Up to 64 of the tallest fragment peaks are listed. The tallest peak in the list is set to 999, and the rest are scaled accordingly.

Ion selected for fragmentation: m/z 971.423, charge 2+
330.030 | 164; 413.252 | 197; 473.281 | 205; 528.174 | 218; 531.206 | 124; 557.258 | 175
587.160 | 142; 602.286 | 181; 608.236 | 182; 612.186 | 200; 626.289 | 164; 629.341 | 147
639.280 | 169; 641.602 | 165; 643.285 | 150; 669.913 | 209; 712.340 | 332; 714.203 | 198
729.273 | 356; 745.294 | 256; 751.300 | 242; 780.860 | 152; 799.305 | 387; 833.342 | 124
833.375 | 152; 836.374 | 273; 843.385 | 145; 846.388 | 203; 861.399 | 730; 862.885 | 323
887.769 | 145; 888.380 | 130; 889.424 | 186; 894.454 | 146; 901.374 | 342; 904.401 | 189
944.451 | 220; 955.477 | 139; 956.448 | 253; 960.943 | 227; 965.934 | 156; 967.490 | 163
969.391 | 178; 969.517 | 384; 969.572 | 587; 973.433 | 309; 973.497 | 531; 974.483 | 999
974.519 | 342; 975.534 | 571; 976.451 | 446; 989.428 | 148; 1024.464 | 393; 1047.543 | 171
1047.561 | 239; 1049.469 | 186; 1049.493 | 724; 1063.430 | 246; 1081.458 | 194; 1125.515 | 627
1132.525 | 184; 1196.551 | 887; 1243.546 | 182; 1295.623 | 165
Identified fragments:
  861.40 y8
  1024.46 y9 +Y
  1125.52 y10 +T
  1196.55 y11 +A
  1295.62 y12 +V
  1081.46 b10
  843.39 y8-H2O
  729.27 b7-NH3
  1063.43 b10-H2O
Peptide call: NDDTSNVATYGEDQISGR
ID confidence: highly likely
Also possible: none
Molecular formula: C77H120N24O35
Calculated mass: 1940.8348 Da
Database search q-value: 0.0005
Neutral mass: 1940.831 Da

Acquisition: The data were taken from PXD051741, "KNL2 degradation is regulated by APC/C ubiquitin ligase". The analysed material came from Arabidopsis thaliana. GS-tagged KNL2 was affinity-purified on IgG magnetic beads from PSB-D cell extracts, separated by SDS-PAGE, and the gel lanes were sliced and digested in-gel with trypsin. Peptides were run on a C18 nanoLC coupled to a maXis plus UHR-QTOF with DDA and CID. Recorded for this sample: extract: IgG bead affinity purification, in-gel tryptic digest. Digestion enzyme: trypsin. The instrument was maXis.